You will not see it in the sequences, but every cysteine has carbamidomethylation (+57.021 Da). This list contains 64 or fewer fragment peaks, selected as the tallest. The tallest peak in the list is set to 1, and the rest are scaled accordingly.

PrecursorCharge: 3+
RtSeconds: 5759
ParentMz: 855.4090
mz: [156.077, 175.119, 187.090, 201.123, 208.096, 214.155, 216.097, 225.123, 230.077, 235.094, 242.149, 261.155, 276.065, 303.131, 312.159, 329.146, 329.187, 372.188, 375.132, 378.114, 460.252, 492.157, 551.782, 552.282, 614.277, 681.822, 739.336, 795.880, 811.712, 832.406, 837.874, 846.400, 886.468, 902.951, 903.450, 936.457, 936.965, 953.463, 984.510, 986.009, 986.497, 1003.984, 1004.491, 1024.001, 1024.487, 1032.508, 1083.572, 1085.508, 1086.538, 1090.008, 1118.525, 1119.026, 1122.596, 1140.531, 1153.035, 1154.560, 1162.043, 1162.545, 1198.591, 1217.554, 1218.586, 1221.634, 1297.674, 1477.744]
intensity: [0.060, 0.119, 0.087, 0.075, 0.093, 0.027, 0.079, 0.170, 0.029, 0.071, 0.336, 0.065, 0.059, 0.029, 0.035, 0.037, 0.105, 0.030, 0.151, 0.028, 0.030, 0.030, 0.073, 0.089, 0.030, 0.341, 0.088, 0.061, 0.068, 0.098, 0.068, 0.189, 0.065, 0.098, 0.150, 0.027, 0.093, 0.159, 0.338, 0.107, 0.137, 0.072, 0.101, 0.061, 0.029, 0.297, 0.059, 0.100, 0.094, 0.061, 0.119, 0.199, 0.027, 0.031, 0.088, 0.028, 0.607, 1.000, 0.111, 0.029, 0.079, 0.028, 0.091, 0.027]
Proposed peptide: LQSGDGTTLTIDMENRPCVFPGR, 0.99
Theoretical neutral mass: 2563.2159 Da
Precursor error: -4.2 ppm
Bonds covered: 15 of 22
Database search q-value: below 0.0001
Protein: MOSC domain protein (SPO3104, Q5LNU9)
Protein's organism: Ruegeria pomeroyi
Order not shown by the fragments: L1-Q2, M13-E14, N15-R16, P17-F20, P21-G22
Peak annotations:
ion	m/z
y21^2 isotope	1162.545
y21^2	1162.043
y11^2	681.822
b2	242.149
y18^2	1032.508
b20^2 isotope	1119.026
y14^2	846.400
b2-NH3	225.123
y16^2	953.463
int MEN	375.132
y15^2 isotope	903.450
y1	175.119
b20^2	1118.525
b3	329.187
y17^2 isotope	1004.491
y15^2	902.951
y7	832.406
y9^2 isotope	552.282
y12^2	739.336
y21-H2O^2	1153.035
int QS	216.097
y9^2	551.782
y17^2	1003.984
y14-NH3^2	837.874
y13^2	795.880
y19^2	1090.008
y18-NH3^2	1024.001
b3-NH3	312.159
y22-NH3^2	1217.554
int GDG	230.077
a2	214.155

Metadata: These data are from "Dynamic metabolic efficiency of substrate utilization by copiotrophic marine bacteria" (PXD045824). Species listed for the study: Alteromonas macleodii and Ruegeria pomeroyi DSS-3. Proteins were cut into peptides with trypsin. Which instrument? Orbitrap Fusion.